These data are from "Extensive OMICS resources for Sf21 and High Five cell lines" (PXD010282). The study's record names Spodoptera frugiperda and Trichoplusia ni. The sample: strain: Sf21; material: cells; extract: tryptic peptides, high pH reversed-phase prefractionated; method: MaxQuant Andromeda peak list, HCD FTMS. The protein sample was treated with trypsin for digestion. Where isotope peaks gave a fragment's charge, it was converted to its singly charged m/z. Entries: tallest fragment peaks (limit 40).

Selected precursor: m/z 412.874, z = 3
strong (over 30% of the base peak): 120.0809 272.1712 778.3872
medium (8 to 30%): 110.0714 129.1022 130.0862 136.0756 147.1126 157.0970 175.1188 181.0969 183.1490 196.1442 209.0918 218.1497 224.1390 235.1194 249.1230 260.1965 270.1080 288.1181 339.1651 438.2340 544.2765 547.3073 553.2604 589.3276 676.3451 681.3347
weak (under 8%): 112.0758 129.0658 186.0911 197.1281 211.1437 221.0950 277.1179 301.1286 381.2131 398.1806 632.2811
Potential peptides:
- M[Oxidation]TPLPHYYAK | 95%
Stretches of unproven order: M1-L4
Peaks accounted for:
ion	m/z
y1+	147.1126
y2+	218.1497
y3+	381.2131
y4+	544.2765
y5+	681.3347
y6+	778.3872
y1-H2O+	129.1022
y1-NH3+	130.0862
a2+	221.0950
PHY internal	398.1806
PHYYA internal	632.2811
imm H	110.0714
imm Y	136.0756